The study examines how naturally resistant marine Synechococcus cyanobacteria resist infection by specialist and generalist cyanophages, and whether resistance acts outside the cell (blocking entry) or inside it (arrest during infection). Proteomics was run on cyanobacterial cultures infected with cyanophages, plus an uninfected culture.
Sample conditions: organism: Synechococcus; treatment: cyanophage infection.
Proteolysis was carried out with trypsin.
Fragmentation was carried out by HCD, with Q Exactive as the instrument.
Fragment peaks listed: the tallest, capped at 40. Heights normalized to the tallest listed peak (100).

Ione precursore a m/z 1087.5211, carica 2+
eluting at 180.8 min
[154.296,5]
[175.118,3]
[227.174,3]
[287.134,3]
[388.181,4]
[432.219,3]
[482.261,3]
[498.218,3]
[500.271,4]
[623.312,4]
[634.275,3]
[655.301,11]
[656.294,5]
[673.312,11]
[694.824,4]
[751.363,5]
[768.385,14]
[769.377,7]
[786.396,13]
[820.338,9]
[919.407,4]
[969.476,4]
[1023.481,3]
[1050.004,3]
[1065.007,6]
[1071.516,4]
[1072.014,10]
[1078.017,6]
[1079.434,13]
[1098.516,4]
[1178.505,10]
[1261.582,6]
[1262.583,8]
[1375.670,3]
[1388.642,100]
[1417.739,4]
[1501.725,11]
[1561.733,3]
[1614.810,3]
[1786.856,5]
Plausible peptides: {"SAQTN[+0.9840]GLIPIVC[+57.0215]VGESDEQR": "95%"}
Modified residues: deamidation on N5 and carbamidomethylation on C12; Chemical formula: C89H148N26O35S; Theoretical neutral mass: 2173.0321 Da; Matched intensity: 71%; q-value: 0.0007; Residues whose order the peaks leave open: S1-Q3, N5-G6, P9-I10, G14-E15, S16-D17, E18-Q19
Fragment assignments: 175.12 [y1]; 432.22 [y3]; 634.28 [y5]; 820.34 [y7]; 919.41 [y8]; 1079.43 [y9]; 1178.51 [y10]; 1388.64 [y12]; 694.82 [y12^2]; 1501.73 [y13]; 751.36 [y13^2]; 1614.81 [y14]; 1786.86 [y16]; 287.13 [b3]; 388.18 [b4]; 673.31 [b7]; 786.40 [b8]; 655.30 [b7-H2O]; 768.39 [b8-H2O]; 227.17 [internal LI]